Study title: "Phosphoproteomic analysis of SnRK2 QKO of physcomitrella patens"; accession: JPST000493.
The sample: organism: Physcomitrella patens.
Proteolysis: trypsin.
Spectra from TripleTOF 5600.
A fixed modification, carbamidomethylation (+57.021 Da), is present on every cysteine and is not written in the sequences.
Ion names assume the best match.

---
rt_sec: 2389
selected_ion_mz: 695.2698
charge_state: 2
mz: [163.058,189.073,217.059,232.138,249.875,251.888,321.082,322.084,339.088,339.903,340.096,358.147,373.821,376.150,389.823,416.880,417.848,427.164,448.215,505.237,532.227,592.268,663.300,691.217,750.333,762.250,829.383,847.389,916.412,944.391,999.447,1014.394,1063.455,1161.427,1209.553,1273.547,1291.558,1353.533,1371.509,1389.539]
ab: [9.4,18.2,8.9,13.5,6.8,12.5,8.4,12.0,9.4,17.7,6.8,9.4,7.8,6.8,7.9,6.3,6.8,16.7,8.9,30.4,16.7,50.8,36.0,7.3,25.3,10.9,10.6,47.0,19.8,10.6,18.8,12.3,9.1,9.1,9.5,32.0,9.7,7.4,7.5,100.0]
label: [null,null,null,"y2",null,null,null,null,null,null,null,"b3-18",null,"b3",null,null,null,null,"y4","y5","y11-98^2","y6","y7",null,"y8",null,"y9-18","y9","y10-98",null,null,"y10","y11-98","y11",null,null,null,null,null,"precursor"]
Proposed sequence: EVM(+15.99)S(+79.97)PSASGSEGR
Est. probability: 0.99
Monoisotopic mass: 1388.5279 Da; Share of listed intensity explained: 60%; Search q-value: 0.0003; Precursor neutral mass: 1388.525 Da; Order taken from the database: E1-V2, S10-E11, G12-R13